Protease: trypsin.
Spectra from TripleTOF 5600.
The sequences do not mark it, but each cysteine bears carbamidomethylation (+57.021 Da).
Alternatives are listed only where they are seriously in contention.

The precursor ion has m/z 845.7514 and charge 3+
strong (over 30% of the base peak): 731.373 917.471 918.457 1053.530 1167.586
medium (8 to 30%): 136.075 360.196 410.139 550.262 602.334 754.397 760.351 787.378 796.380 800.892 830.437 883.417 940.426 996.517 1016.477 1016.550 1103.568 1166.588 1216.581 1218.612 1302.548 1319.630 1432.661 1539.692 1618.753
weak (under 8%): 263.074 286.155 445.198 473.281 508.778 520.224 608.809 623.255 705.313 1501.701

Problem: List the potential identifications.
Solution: LSRPNADELGYTDSVSVEEIGGAR
Confidence: 99%
Close rivals: none in contention

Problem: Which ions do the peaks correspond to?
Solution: 136.08 is Imm-Y, 286.16 is y3-NH3+, 360.20 is y4+, 473.28 is y5+, 508.78 is y10++, 602.33 is y6+, 608.81 is b11++, 731.37 is y7+, 754.40 is b7+, 760.35 is b14++, 800.89 is b15-H2O++, 830.44 is y8+, 883.42 is b8+, 917.47 is y9+, 940.43 is y18-NH3++, 996.52 is b9+, 1016.55 is y10+, 1053.53 is b10+, 1103.57 is y11+, 1216.58 is b11+, 1218.61 is y12+, 1319.63 is y13+, 1432.66 is b13+, 1501.70 is b14-H2O+, 1618.75 is b15+

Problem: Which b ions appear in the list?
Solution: b7, b8, b9, b10, b11, b13, b14 and b15.

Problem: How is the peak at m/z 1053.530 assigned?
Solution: m/z 1053.530 corresponds to b10+, i.e. the first 10 residues (LSRPNADELG), charge 1+.